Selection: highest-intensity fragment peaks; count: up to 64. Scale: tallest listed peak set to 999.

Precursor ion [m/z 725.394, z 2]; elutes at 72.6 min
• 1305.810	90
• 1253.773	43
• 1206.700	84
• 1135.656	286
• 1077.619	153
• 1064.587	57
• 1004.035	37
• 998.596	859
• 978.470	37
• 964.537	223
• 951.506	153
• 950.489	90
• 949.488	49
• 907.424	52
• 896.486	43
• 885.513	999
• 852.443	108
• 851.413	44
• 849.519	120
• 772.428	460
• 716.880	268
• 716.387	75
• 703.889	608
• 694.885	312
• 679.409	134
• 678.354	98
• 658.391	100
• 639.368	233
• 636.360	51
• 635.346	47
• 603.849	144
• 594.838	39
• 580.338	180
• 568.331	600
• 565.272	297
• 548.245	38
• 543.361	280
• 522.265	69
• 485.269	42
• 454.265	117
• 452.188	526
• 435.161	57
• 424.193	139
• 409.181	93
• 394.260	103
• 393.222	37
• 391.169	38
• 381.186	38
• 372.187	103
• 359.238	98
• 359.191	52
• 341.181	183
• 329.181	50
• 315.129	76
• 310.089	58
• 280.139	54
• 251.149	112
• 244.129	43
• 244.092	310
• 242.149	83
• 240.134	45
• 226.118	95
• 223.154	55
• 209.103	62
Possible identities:
* (carb)-EAAHLLNDALAIR, probability 99%
PTMs: carbamylation on the N-terminus
Intensity explained: 62%
Organism: Homo sapiens
Order not fixed by the main ion series: A11-R13
Peak assignments: 885.513 (y8); 998.596 (y9); 568.331 (y10 2+); 452.188 (b4); 772.428 (y7); 244.092 (b2); 565.272 (b5); 1135.656 (y10); 543.361 (y5); 716.880 (precursor-NH3 2+); 639.368 (y12 2+); 603.849 (y11 2+); 424.193 (a4); 251.149 (int HL); 658.391 (y6); 678.354 (b6); 359.238 (y3); 1206.700 (y11); 315.129 (b3); 716.387 (precursor-H2O 2+); 209.103 (int AH); 223.154 (int HL-CO); 280.139 (int AAH); 907.424 (b8); 978.470 (b9); 393.222 (int AAHL)

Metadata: Biological source: Homo sapiens. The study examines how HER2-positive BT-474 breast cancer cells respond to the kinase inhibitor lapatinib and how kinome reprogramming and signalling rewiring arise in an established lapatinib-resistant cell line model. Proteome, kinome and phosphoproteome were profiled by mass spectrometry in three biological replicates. Recorded for this sample: strain: BT-474; material: cultured breast cancer cells; extract: full proteome, hydrophilic strong anion exchange fractionation; fraction: 9. The proteins were cleaved with trypsin. The fragmentation method was HCD.